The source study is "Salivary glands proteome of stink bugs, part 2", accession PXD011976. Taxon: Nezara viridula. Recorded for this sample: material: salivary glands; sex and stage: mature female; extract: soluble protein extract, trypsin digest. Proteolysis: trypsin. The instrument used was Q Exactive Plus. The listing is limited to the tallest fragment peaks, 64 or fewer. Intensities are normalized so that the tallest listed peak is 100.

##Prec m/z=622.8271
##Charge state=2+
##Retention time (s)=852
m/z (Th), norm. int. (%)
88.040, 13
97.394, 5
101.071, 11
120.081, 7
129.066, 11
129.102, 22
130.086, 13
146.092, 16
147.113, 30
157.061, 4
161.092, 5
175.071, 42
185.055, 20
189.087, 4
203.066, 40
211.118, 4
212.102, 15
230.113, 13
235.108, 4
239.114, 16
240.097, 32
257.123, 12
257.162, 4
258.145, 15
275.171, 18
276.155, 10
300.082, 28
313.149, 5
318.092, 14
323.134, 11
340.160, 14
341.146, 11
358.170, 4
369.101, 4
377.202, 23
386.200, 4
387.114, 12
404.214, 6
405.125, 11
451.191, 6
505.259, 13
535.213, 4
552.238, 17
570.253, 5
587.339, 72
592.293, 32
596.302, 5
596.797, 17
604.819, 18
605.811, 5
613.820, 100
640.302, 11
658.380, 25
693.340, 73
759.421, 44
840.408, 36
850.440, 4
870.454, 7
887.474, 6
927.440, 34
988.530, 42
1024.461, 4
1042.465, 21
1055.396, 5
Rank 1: QQTQTAPLTEK
Probability: 99%
PTMs: none
Molecular formula: C52H89N15O20
Calculated mass: 1243.6408 Da
Precursor error: -0.9 ppm
Matched intensity: 49%
Backbone bonds with an ion: 8 of 10
Measured neutral mass: 1243.640 Da
Assigned peaks:
a1	101.071
y1-H2O	129.102
y1-NH3	130.086
y1	147.113
internal-QT-H2O	212.102
internal-QT	230.113
b2-H2O	239.114
b2-NH3	240.097
b2	257.123
y2-H2O	258.145
y2	276.155
b3-H2O	340.160
b3-NH3	341.146
b3	358.170
y3	377.202
b5-NH3	570.253
y5	587.339
prec-H2O²⁺	613.820
b6-H2O	640.302
y6	658.380
y7	759.421
b8-H2O	850.440
y8-NH3	870.454
y8	887.474
y9	988.530
Further peaks fit a co-eluting peptide: DSDSFTSTEQK (2+), giving b2 203.066, y2 275.171, b3 318.092, y3 404.214, b4 405.125, y4 505.259, y5 592.293, y6 693.340, y7 840.408, y8 927.440, y9 1042.465